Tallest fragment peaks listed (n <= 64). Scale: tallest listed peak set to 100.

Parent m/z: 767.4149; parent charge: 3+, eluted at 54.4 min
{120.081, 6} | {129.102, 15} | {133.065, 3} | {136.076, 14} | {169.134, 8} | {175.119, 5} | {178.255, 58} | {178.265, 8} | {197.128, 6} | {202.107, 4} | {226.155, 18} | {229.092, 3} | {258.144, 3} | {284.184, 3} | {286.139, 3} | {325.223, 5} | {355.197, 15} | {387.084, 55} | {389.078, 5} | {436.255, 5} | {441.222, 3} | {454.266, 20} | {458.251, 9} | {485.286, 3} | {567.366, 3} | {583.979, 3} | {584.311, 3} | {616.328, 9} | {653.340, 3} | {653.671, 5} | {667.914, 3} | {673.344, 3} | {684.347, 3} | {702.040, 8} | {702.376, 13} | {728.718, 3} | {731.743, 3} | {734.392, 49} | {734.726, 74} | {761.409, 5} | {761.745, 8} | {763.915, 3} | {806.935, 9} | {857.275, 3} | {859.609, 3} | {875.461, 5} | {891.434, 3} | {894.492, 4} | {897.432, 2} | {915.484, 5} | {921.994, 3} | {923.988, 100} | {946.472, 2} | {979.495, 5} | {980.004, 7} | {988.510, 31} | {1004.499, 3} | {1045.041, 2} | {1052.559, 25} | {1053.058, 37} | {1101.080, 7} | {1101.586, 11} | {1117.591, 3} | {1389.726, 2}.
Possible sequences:
  VPKEPHSFQSRLPLPEPWR [0.99]
Chemical formula: C107H162N30O27
Precursor error: +0.1 ppm
Matched intensity: 65%
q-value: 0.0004
Protein match: MYG1 exonuclease (MYG1, Q9HB07)
Species: Homo sapiens
Precursor neutral mass: 2299.223 Da
Order taken from the database: S7-L14, P15-E16, P17-W18
Explained peaks: 120.081 = imm(F), 169.134 = a2+, 175.119 = y1+, 197.128 = b2+, 325.223 = b3+, 355.197 = internal-PKE, 436.255 = b4-H2O+, 441.222 = y3-NH3+, 454.266 = b4+, 458.251 = y3+, 485.286 = internal-QSRL, 684.347 = y5+, 702.040 = y17+++, 702.376 = y17+++ iso1, 734.392 = y18+++, 734.726 = y18+++ iso1, 761.409 = prec-H2O+++, 761.745 = prec-NH3+++, 806.935 = y13++, 875.461 = y14++, 921.994 = b16++, 923.988 = y15++, 979.495 = y16-H2O++, 980.004 = y16-NH3++, 988.510 = y16++, 1052.559 = y17++, 1053.058 = y17++ iso1, 1101.080 = y18++, 1101.586 = y18++ iso1, 1389.726 = b12-NH3+

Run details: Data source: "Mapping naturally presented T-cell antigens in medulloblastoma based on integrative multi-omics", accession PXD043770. The sample originates from Homo sapiens. Sample conditions: material: brain tumor tissue; clinical group: medulloblastoma; extract: HLA class II immunoprecipitation (Tü39 and L243). No protease was used to prepare these peptides. Spectra were recorded on Orbitrap Fusion Lumos using HCD fragmentation.